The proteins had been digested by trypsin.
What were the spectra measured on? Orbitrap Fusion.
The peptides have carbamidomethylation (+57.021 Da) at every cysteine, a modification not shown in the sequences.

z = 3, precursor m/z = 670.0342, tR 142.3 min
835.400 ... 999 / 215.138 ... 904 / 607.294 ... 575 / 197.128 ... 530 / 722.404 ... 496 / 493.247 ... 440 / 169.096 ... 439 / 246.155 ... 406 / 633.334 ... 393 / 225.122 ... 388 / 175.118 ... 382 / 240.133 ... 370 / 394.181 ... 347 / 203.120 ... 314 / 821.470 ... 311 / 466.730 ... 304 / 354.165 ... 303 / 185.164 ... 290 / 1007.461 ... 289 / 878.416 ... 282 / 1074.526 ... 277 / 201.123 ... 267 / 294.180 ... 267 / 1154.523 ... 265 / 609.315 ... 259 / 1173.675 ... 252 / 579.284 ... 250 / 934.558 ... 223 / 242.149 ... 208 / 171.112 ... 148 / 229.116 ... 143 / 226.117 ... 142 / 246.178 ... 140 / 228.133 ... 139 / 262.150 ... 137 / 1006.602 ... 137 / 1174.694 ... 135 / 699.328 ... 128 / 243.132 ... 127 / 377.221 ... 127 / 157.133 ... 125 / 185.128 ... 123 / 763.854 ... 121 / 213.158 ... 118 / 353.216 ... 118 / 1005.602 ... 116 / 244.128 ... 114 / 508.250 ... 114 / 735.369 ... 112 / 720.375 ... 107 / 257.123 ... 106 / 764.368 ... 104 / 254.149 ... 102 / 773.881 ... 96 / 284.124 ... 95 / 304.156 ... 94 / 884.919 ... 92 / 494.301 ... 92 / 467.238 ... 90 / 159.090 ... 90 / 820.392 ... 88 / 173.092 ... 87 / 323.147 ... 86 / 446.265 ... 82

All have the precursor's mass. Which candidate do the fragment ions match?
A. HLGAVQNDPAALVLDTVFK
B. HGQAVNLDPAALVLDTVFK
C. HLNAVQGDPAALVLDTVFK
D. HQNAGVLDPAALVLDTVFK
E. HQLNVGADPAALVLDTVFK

The answer is B, HGQAVNLDPAALVLDTVFK.

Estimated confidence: near certain
Interpreted peaks: 197.128 y3²⁺ | 240.133 internal PAA | 257.123 internal GQA | 284.124 internal DPA | 294.180 y2 | 323.147 b3 | 353.216 internal PAAL | 394.181 b4 | 466.730 b9²⁺ | 493.247 b5 | 494.301 y4 | 607.294 b6 | 609.315 y5 | 720.375 b7 | 722.404 y6 | 821.470 y7 | 835.400 b8 | 934.558 y8 | 1005.602 y9 | 1006.602 y9 isotope | 1074.526 b11 | 1173.675 y11
Probably co-isolated: EIELEDKFENMGAQMVK, charge 3, m/z 670.99; its peaks: 243.132 b2 | 246.178 y2 | 377.221 y3 | 633.334 y6 | 878.416 y8 | 1007.461 y9 | 1154.523 y10